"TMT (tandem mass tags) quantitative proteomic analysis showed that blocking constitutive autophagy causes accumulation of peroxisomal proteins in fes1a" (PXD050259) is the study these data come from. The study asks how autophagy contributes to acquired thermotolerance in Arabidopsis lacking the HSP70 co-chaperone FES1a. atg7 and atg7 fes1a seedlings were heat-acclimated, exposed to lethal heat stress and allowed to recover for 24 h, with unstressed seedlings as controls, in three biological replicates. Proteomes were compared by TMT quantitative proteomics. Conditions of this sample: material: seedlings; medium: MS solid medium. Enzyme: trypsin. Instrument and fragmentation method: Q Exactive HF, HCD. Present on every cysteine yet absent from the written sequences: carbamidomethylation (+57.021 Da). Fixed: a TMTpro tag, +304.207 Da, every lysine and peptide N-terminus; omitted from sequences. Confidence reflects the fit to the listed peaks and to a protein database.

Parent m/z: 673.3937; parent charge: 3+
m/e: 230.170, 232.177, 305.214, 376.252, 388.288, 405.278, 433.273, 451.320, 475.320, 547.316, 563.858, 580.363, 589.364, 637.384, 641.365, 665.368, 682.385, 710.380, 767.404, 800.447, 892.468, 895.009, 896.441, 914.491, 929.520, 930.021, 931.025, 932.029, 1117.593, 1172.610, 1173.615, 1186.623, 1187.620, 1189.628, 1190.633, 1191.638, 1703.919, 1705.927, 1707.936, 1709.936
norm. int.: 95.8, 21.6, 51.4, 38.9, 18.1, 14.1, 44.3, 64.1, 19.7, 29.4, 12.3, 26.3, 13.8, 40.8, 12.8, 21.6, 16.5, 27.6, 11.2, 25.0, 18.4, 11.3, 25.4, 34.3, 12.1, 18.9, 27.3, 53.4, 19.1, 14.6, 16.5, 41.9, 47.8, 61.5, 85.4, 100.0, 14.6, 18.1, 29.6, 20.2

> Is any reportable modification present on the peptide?
Negative.

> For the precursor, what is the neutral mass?
2017.159 Da, calculated as (m/z − 1.00728) × 3.

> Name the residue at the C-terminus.
K (lysine).

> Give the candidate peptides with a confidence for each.
AVNSTDNKEK
Conf.: confident

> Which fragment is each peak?
305.21 (cleaved tag), 376.25 (b1+), 451.32 (y1+), 475.32 (b2+), 563.86 (y4++), 580.36 (y2+), 589.36 (b3+), 892.47 (b6+)

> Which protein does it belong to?
MAR-binding filament-like protein 1 (MFP1, Q9LW85), residues 697 to 706; the same sequence is also encoded elsewhere (other genes: 2).

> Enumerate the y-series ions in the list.
y1, y2 and y4.

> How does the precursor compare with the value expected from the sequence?
The m/z calculates to 673.3948, so the error is -1.6 ppm.